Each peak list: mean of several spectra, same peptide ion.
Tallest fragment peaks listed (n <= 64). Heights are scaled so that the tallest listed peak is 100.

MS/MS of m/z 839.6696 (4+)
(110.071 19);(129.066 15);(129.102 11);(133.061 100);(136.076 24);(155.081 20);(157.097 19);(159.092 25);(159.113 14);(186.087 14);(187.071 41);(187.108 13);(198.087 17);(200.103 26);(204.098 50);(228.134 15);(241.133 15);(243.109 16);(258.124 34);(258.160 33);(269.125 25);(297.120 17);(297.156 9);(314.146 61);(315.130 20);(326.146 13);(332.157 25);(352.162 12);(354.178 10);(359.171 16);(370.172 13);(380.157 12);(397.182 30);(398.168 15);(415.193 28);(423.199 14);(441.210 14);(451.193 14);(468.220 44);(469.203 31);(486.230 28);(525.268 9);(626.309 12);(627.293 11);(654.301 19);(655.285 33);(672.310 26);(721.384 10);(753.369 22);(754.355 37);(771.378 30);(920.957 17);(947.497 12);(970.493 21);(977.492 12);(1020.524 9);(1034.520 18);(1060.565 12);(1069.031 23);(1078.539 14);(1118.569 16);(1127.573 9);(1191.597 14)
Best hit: AGANTAWVPSPTAATLHALHYHQTNVQSVQAN 90%
PTMs: none; Elemental formula: C147H223N45O46; Intensity explained: 66%; Bond coverage: 10 of 31
Peak assignments:
y1	133.061
b4	314.146
y2	204.098
b6-H2O	468.220
y2-NH3	187.071
b8-NH3	754.355
int. AW	258.124
b7-NH3	655.285
b6-NH3	469.203
b5-H2O	397.182
b8	771.378
b5	415.193
b6	486.230
b3	200.103
b7	672.310
imm(W)	159.092
y3	332.157
imm(Y)	136.076
b8-H2O	753.369
y3-NH3	315.130
b7-H2O	654.301
imm(H)	110.071
b4-NH3	297.120
int. TAW	359.171
int. GAN	243.109
b2	129.066
b5-NH3	398.168
int. VQ	228.134
int. SV-CO	159.113
y2-H2O	186.087
int. SV	187.108
int. PSPTAA	525.268

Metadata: Sampled organism(s): Escherichia coli. Ions fragmented via HCD.